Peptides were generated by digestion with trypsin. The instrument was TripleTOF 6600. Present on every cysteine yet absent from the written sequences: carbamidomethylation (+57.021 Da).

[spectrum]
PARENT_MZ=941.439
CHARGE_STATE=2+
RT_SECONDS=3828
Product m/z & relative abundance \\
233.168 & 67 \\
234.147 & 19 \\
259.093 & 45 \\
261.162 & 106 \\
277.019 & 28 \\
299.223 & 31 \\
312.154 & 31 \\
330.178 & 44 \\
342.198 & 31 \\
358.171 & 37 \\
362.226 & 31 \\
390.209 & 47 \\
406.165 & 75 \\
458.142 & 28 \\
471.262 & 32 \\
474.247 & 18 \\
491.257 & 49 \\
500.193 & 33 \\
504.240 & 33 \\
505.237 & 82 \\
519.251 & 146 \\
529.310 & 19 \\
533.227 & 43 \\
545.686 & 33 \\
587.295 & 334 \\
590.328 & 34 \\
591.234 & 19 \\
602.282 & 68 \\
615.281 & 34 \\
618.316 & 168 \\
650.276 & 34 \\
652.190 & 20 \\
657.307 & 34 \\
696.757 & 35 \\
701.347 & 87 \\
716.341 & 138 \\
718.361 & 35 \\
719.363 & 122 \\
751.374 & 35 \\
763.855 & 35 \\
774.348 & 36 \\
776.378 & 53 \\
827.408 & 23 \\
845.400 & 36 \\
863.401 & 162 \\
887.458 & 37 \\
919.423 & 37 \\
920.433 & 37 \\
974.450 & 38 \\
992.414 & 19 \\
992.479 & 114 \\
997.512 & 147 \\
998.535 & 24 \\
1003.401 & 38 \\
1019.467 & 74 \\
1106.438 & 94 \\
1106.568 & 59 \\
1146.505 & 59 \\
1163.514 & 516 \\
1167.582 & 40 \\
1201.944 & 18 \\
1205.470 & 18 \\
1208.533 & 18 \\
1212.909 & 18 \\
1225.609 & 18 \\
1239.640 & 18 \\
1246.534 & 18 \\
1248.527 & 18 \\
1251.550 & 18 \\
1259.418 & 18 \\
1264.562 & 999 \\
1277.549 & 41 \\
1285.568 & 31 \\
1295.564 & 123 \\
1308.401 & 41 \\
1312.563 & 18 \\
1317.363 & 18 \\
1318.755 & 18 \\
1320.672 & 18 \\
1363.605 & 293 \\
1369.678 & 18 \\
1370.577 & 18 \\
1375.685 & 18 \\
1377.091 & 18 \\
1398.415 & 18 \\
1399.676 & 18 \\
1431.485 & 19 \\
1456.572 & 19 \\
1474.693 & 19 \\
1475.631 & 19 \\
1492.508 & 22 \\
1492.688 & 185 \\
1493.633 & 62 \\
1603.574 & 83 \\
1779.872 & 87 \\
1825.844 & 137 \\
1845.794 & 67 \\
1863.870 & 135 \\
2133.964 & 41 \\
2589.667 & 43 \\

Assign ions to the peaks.
y4: 587.295
y5: 716.341
y6: 863.401
y9: 1163.514
y10: 1264.562
y11: 1363.605
y12: 1492.688
b2: 261.162
b3: 390.209
b4: 519.251
b5: 618.316
b6: 719.363
b7: 776.378
b9: 1019.467
b11: 1295.564
y6-H2O: 845.400
y7-H2O: 974.450
y9-NH3: 1146.505
y10-H2O: 1246.534
y12-NH3: 1475.631
b6-H2O: 701.347
b11-H2O: 1277.549
a2: 233.168
int. EE: 259.093
int. FEE: 406.165

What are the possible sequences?
LFEEVTGNEFEPWER
Confidence: 99%